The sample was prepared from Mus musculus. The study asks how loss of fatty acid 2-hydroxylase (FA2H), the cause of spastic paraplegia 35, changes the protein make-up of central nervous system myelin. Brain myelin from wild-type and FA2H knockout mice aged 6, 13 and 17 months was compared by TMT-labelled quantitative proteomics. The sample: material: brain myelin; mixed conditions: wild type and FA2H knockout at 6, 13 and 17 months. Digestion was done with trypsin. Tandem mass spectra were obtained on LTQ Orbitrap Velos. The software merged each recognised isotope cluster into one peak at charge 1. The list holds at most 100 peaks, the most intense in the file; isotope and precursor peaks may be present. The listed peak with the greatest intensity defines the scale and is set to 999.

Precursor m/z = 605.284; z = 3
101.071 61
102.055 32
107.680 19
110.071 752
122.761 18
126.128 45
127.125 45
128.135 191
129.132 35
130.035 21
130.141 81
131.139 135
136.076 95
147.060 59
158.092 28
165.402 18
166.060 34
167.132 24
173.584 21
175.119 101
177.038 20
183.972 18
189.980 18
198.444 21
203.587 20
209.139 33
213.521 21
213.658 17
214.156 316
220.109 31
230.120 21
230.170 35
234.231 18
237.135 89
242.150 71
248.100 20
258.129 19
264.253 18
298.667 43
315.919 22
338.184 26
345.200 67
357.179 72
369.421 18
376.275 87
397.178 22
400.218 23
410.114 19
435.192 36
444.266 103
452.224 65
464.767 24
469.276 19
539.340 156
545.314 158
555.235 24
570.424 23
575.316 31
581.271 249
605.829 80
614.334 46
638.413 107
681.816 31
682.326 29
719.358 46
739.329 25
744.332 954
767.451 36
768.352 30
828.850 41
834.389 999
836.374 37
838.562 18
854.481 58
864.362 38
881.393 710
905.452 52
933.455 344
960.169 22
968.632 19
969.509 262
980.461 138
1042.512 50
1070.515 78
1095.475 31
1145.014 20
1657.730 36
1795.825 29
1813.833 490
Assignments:
- y1, 175.119
- y2, 338.184
- y3, 452.224
- y4, 581.271
- y5, 744.332
- y6, 881.393
- y7, 980.461
- b1, 345.200
- b2, 444.266
- b3, 545.314
- b4, 719.358
- b5, 834.389
- b6, 933.455
- b7, 1070.515
- b9^2, 681.816
- y1-NH3, 158.092
- y6-NH3, 864.362
- precursor, 1813.833
- internal VH-CO, 209.139
- internal VH, 237.135
- imm. E, 102.055
- imm. H, 110.071
- imm. Y, 136.076
- cleaved tag, 230.170
- reporter, 126.128
- reporter, 127.125
- reporter, 128.135
- reporter, 129.132
- reporter, 130.141
- reporter, 131.139
Potential peptides:
#1 [+229.1629]-DVTC[+71.0371]DVHYENYR: 99%
Mods: a TMT 6/10/11-plex tag on the N-terminus and propionamide on C4
Explained intensity: 71%
Bonds covered: 11 of 11